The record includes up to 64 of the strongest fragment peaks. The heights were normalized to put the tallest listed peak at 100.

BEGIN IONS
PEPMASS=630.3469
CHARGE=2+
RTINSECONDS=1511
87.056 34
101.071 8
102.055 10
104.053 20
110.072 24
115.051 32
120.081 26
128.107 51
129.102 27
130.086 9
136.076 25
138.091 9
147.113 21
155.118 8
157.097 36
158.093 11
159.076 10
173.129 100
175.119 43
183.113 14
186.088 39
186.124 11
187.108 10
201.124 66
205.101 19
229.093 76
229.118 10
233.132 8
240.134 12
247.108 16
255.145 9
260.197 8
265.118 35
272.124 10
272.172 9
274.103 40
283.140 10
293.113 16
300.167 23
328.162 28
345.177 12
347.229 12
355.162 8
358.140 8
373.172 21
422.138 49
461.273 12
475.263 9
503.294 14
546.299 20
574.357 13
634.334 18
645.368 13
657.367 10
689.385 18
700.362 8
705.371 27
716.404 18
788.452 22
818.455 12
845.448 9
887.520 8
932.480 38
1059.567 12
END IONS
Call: VTGDVVDLNSLK
Estimated probability: 99%
Mods: none
Theoretical neutral mass: 1258.6769 Da
Mass error: +1.9 ppm
Intensity explained: 35%
Bonds covered: 9 of 11
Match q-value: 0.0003
Precursor neutral mass: 1258.679 Da
What each peak is:
immonium N	87.056
y(1)-H2O	129.102
y(1)-NH3	130.086
y(1)	147.113
a(2)	173.129
b(2)-H2O	183.113
b(2)	201.124
b(3)-H2O	240.134
y(2)	260.197
int. GDV	272.124
int. TGD	274.103
a(4)	345.177
y(3)	347.229
b(4)-H2O	355.162
b(4)	373.172
y(4)	461.273
y(5)	574.357
y(6)	689.385
y(7)	788.452
y(8)	887.520
y(10)	1059.567

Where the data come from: The sample under study is from Vibrio anguillarum. Proteins were cut into peptides with trypsin. Which instrument and fragmentation? Q Exactive and HCD.